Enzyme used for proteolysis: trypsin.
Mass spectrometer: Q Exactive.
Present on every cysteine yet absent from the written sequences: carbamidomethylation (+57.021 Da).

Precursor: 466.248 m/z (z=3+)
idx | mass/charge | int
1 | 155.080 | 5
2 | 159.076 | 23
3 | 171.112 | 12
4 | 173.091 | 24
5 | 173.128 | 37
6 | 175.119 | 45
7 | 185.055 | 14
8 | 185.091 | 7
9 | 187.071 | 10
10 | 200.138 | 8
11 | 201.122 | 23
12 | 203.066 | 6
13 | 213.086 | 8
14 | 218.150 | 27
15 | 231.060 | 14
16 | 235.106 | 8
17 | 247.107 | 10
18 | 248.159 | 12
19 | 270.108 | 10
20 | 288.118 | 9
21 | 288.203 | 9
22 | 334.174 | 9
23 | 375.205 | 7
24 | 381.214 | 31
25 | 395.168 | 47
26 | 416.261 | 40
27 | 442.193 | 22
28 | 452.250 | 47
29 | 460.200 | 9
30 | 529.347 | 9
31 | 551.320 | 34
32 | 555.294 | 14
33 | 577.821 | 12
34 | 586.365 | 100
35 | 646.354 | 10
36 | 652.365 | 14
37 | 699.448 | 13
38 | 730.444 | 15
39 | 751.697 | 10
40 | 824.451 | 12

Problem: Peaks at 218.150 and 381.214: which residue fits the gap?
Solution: The observed gap, 163.064, agrees with the residue mass of tyrosine (Y), 163.063.

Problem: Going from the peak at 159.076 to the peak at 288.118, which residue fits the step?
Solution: The gap equals 129.042 and corresponds to glutamate (E), which has a residue mass of 129.043.

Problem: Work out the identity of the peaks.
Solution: 218.150 = y2 | 381.214 = y3 | 452.250 = y4 | 551.320 = y5 | 652.365 = y6 | 824.451 = y8 | 159.076 = b2 | 288.118 = b3 | 460.200 = b5 | 200.138 = y2-H2O | 201.122 = y2-NH3 | 270.108 = b3-H2O | 442.193 = b5-H2O | 334.174 = int. VAY

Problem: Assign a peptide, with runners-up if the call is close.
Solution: TGETAIATTVAYAK
Match confidence: 99%